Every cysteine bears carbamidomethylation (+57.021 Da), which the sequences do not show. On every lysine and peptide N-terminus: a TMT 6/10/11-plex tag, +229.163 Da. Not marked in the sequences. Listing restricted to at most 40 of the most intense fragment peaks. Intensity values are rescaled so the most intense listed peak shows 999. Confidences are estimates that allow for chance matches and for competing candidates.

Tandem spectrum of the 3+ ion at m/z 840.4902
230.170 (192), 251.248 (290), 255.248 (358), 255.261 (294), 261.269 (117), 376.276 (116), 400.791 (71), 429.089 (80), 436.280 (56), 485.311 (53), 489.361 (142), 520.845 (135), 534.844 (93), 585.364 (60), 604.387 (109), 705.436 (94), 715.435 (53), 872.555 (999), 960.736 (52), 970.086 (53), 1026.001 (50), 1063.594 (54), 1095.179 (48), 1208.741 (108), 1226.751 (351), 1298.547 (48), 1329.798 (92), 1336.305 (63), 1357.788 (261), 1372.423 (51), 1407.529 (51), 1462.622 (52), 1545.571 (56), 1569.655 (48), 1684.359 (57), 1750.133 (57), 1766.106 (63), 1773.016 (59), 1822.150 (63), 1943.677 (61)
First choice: GKIDPVTGMVMNLTDLK
Estimated probability: 0.99
Close rivals: none
Molecular formula: C103[13C]12H198N23[15N]3O31S2; Theoretical neutral mass: 2518.4471 Da; Mass error: +0.6 ppm; Measured neutral mass: 2518.449 Da; Residues whose order the peaks leave open: G1-D4, M11-L13
Fragment ions: tag ion at 230.170, y1 at 376.276, b5++ at 485.311, y2 at 489.361, b6++ at 534.844, b7++ at 585.364, y3 at 604.387, y4 at 705.436, b4 at 872.555, y7 at 1063.594, b8-H2O at 1208.741, b8 at 1226.751, a9 at 1329.798, b9 at 1357.788

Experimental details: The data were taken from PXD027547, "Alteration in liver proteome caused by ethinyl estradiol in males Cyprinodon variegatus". Sample organism: Cyprinodon variegatus. Sample details: run type: fraction series; material: liver; sex: male; TMT mix: 5 ethinyl estradiol 100 ng/L pools and 5 solvent control (DMSO) pools; time: 7 days exposure. Digest: trypsin. Instrument | LTQ Orbitrap Elite.